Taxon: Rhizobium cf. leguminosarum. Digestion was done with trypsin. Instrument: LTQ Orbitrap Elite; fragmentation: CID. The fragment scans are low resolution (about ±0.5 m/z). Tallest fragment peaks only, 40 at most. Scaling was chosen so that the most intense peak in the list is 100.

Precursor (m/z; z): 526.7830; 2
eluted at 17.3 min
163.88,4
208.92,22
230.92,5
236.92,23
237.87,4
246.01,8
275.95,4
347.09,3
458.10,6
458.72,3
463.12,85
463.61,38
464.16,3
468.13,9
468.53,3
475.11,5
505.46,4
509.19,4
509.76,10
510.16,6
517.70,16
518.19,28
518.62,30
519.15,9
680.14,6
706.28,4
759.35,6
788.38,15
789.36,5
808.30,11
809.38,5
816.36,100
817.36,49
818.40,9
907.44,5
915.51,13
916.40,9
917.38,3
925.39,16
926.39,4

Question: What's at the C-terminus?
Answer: Arginine (R)

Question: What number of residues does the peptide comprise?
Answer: The peptide has 10 residues.

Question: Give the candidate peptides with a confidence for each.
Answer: {"HVGNQGITAR": "99%"}

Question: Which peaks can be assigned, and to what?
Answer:
- 208.92: a(2)
- 236.92: b(2)
- 246.01: y(2)
- 275.95: b(3)-H2O
- 347.09: y(3)
- 458.10: y(9)²⁺
- 517.70: p-H2O²⁺
- 518.62: p-NH3²⁺
- 706.28: b(7)
- 759.35: y(7)
- 816.36: y(8)
- 817.36: y(8) iso1
- 915.51: y(9)
- 916.40: y(9) iso1

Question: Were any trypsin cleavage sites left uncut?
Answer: Missed cleavages: none.

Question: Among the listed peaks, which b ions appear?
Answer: b2 and b7.

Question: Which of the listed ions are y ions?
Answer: y2, y3, y7, y8 and y9.

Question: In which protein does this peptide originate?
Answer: ABC transporter ATP-binding protein (ELI19_09585, A0ABD7PRC6, Rhizobium leguminosarum), residues 326 to 335 (not unique: other genes encoding it, 8).